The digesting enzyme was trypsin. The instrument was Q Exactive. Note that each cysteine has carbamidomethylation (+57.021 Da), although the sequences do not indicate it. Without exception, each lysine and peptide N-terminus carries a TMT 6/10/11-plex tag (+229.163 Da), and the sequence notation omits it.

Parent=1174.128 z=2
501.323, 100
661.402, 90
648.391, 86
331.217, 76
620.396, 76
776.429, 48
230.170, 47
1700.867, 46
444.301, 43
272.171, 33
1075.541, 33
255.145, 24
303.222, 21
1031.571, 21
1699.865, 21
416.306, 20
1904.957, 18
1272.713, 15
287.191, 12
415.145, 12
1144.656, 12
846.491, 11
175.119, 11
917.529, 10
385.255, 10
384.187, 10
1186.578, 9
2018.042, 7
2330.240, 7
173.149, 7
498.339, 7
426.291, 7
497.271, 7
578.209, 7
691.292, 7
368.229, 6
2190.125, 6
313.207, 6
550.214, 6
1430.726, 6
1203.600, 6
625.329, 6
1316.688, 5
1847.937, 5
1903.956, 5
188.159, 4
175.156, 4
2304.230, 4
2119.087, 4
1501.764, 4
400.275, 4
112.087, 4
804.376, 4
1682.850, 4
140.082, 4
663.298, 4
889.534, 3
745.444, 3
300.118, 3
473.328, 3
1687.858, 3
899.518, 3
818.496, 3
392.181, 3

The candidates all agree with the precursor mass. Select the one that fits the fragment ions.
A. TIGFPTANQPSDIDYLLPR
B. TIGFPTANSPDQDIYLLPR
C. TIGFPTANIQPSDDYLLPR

Answer: C, TIGFPTANIQPSDDYLLPR. Count of matched b and y ions: 19 for A, 18 for B and 23 for C.

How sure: secure
Ion assignments: 501.323 = b3; 661.402 = y5; 648.391 = b4; 331.217 = b1; 620.396 = a4; 776.429 = y6; 230.170 = intact tag; 444.301 = b2; 272.171 = y2; 1075.541 = y9; 255.145 = y2-NH3; 303.222 = a1; 1031.571 = b8; 1699.865 = y15; 416.306 = a2; 1272.713 = b10; 415.145 = internal PSDD; 1144.656 = b9; 846.491 = b6; 175.119 = y1; 917.529 = b7; 385.255 = y3; 384.187 = internal PTAN; 1186.578 = y10-NH3; 498.339 = y4; 426.291 = b2-H2O; 497.271 = internal PTANI; 578.209 = internal PSDDY; 691.292 = internal PSDDYL; 368.229 = y3-NH3; 1430.726 = y12; 1203.600 = y10; 625.329 = internal PTANIQ; 1316.688 = y11; 1903.956 = y17; 1501.764 = y13; 112.087 = immonium R-NH3; 1682.850 = y15-NH3; 889.534 = a7; 745.444 = b5; 300.118 = internal PSD; 473.328 = a3; 899.518 = b7-H2O; 818.496 = a6; 392.181 = internal DYL